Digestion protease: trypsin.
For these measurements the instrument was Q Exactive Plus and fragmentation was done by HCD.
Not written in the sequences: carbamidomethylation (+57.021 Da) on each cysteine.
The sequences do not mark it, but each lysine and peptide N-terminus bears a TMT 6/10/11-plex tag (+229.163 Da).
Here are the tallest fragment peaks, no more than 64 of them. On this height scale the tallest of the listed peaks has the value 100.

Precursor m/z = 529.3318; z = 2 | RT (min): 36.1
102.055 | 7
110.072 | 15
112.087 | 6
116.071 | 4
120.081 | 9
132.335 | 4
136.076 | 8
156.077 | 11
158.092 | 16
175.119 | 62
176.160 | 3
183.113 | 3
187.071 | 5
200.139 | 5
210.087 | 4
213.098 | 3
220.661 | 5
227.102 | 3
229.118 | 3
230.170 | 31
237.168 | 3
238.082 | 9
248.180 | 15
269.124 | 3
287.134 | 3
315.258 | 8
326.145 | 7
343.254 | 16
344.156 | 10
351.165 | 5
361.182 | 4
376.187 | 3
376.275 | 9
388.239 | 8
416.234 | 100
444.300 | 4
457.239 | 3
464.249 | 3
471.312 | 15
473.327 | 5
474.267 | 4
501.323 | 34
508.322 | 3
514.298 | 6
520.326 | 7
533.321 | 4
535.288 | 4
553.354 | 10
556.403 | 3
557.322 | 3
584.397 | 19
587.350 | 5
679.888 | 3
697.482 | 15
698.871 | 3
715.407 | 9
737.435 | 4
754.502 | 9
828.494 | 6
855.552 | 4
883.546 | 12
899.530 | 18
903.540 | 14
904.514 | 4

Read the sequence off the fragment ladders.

Precursor m/z 529.3318, charge 2+, neutral mass 1056.649 Da.

y series, read from the C-terminus, beginning at water plus a proton (19.018):
y1 175.119: +156.101 = R
y(n) 361.182: +186.063 = maybe W, or A + D, or E + G; order not shown
y(n) 474.267: +113.085 = L/I
y(n) 587.350: +113.083 = L/I
y(n) 715.407: +128.057 = Q
Delta mass, final y ion to intact peptide (MH+): 342.25 = L/I with the terminal +229.16

b series read N-terminus first; origin at a proton (1.007):
b1 343.254: +342.247 = L/I with the terminal +229.16
b2 471.312: +128.058 = Q
b3 584.397: +113.085 = L/I
b4 697.482: +113.085 = L/I
b5 754.502: +57.020 = G
b6 883.546: +129.044 = E
MH+ - H2O - last b ion: 156.10 = R

The peptide comes out as LQLLGER, calculated mass 1056.649 Da. The mass differences alone cannot distinguish L from I.

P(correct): 99%
Annotated peaks: Imm-E at 102.055; Imm-R-NH3 at 112.087; y1-NH3 at 158.092; y1 at 175.119; whole tag at 230.170; y2-NH3 at 287.134; a1 at 315.258; b1 at 343.254; y3-NH3 at 344.156; y3 at 361.182; y4-NH3 at 457.239; b2 at 471.312; y4 at 474.267; prec-H2O 2+ at 520.326; a3 at 556.403; b3 at 584.397; y5 at 587.350; b4 at 697.482; y6 at 715.407; b5 at 754.502; a6 at 855.552; b6 at 883.546